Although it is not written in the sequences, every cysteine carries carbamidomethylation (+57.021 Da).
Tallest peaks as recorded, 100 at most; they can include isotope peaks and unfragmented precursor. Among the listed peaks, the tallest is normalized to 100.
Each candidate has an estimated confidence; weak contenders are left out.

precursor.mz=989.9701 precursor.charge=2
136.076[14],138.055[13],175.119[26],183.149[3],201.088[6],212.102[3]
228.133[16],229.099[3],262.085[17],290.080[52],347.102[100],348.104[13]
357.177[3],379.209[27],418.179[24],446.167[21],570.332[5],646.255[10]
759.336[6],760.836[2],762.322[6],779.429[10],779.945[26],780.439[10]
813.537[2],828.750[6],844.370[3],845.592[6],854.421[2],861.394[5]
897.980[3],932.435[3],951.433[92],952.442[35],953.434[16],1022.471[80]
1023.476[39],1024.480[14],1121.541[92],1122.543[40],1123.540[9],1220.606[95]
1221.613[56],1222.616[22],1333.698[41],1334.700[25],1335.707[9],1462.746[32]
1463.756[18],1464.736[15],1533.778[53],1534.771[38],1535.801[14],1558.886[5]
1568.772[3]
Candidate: CEGVAEIVVAPNMTEGFR
Probability correct: 0.99
Not ruled out: -
Explained intensity: 85% | Bond coverage: 11 of 17 | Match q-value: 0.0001 | Order not shown by the fragments: C1-E2, P11-E15, G16-F17
Fragment ions: 175.119 -> y1 | 201.088 -> internal-AE | 212.102 -> internal-PN | 228.133 -> internal-GVA | 262.085 -> a2 | 290.080 -> b2 | 347.102 -> b3 | 348.104 -> b3 M+1 | 357.177 -> internal-EGVA | 379.209 -> y3 | 446.167 -> b4 | 646.255 -> b6 | 759.336 -> b7 | 951.433 -> y8 | 952.442 -> y8 M+1 | 1022.471 -> y9 | 1023.476 -> y9 M+1 | 1024.480 -> y9 M+2 | 1121.541 -> y10 | 1122.543 -> y10 M+1 | 1123.540 -> y10 M+2 | 1220.606 -> y11 | 1221.613 -> y11 M+1 | 1222.616 -> y11 M+2 | 1333.698 -> y12 | 1334.700 -> y12 M+1 | 1335.707 -> y12 M+2 | 1462.746 -> y13 | 1463.756 -> y13 M+1 | 1533.778 -> y14 | 1534.771 -> y14 M+1

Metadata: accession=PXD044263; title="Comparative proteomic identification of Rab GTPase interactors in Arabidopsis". Origin (species): Arabidopsis thaliana. The sample: strain: Col-0; material: roots; treatment: naphthyl acetic acid; dose: 5 µM; time: 3 days after treatment (17 days growth); medium: 0.3x Murashige and Skoog, 1% sucrose, liquid; extract: anti-GFP co-immunoprecipitation of crosslinked microsomes. Enzymatic digestion was performed using trypsin. What were the spectra measured on? Q Exactive.